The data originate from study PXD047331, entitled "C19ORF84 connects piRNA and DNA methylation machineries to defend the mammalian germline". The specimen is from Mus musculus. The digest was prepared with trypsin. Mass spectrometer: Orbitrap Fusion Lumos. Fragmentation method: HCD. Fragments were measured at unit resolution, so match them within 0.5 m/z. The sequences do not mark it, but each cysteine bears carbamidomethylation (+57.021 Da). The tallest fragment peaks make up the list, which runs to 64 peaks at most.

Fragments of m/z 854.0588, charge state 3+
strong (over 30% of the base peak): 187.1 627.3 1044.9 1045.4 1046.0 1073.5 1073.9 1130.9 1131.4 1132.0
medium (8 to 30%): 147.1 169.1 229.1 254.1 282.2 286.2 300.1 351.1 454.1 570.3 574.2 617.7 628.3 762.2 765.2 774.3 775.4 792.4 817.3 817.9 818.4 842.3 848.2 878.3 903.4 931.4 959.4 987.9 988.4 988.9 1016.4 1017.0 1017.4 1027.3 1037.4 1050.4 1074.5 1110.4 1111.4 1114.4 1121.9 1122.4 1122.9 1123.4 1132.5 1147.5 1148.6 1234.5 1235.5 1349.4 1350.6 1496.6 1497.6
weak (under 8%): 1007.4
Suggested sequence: EGLN[Deamidated]GGGGGGGIHFDSPFEFGFTFR, probability 0.50
Observed mass: 2559.155 Da
What each peak is:
570.3,y4
627.3,y5
774.3,y6
903.4,y7
1050.4,y8
1147.5,y9
1234.5,y10
1349.4,y11
1496.6,y12
817.3,y13 2+
959.4,y17 2+
988.4,y18 2+
1016.4,y19 2+
1045.4,y20 2+
1073.9,y21 2+
1131.4,y22 2+
187.1,b2
300.1,b3
1007.4,y19-H2O 2+
169.1,b2-H2O
282.2,b3-H2O
454.1,b5-H2O
848.2,parent-H2O 3+
628.3,y5 isotope
1148.6,y9 isotope
1235.5,y10 isotope
1350.6,y11 isotope
1497.6,y12 isotope